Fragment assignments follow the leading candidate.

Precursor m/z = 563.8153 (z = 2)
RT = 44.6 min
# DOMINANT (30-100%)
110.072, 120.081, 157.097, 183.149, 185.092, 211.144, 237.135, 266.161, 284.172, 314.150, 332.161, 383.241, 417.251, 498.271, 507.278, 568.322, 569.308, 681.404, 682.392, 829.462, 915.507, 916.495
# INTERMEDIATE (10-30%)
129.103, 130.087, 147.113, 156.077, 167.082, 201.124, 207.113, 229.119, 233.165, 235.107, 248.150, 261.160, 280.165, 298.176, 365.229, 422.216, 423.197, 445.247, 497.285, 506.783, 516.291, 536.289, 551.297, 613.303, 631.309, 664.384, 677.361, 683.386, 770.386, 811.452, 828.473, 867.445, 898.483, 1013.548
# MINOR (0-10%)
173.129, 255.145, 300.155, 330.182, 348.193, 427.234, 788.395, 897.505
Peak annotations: y1 147.11 | y2 284.17 | y3 383.24 | y4 498.27 | y5 569.31 | y6 682.39 | y7 829.46 | y8 916.50 | y9 1013.55 | y9++ 507.28 | b2 211.14 | b3 298.18 | b4 445.25 | y1-H2O 129.10 | y1-NH3 130.09 | y2-H2O 266.16 | y3-H2O 365.23 | y8-H2O 898.48 | b3-H2O 280.17 | b4-H2O 427.23 | a2 183.15 | a4 417.25 | internal PS-CO 157.10 | internal PS-H2O 167.08 | internal PS 185.09 | internal SF-CO 207.11 | internal FL-CO 233.17 | internal SF 235.11 | internal VH 237.14 | internal FL 261.16 | internal LAN(deam) 300.16 | internal PSF-H2O 314.15 | internal SFL-H2O 330.18 | internal PSF 332.16 | internal SFL 348.19 | internal PSFLAN(deam) 631.31 | imm(H) 110.07 | imm(F) 120.08
Proposed sequence: LPSFLAN(deam)VHK [0.99]
Mods: deamidation on N7; Elemental formula: C53H83N13O14; Monoisotopic mass: 1125.6182 Da; Explained intensity: 76%; Backbone bonds with an ion: 9 of 9; From protein: N-acetylgalactosamine kinase (GALK2, Q01415); Position in protein: 417-426; Taxon: Homo sapiens

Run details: Origin (species): Homo sapiens. Cleaved with trypsin. Fragmentation technique: HCD.